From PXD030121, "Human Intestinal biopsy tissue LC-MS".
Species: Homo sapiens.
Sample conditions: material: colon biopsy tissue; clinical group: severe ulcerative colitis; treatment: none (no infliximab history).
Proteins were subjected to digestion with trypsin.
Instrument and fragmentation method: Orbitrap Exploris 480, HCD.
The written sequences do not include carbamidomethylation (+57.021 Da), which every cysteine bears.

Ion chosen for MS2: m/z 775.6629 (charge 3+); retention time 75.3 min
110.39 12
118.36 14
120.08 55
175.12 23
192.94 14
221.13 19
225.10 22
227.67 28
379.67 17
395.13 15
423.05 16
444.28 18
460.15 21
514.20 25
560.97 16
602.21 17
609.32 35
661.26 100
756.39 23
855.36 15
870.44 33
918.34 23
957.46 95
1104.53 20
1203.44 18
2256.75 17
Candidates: {"SHSSDFPCSDTFSNFTFWR": 0.99}
Modified residues: only the fixed ones
Molecular formula: C104H137N27O33S
Monoisotopic mass: 2323.9593 Da
Precursor mass error: +3.3 ppm
Bond coverage: 11 of 18
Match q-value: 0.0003
Protein: Phosphatidate phosphatase LPIN1 (LPIN1, Q14693)
Protein's organism: Homo sapiens
What each peak is:
175.12	y1
609.32	y4
756.39	y5
870.44	y6
957.46	y7
1104.53	y8
225.10	b2
514.20	b5
661.26	b6
379.67	b7^2
918.34	b8
1203.44	b11-18
460.15	int(PCSD)
120.08	imm(F)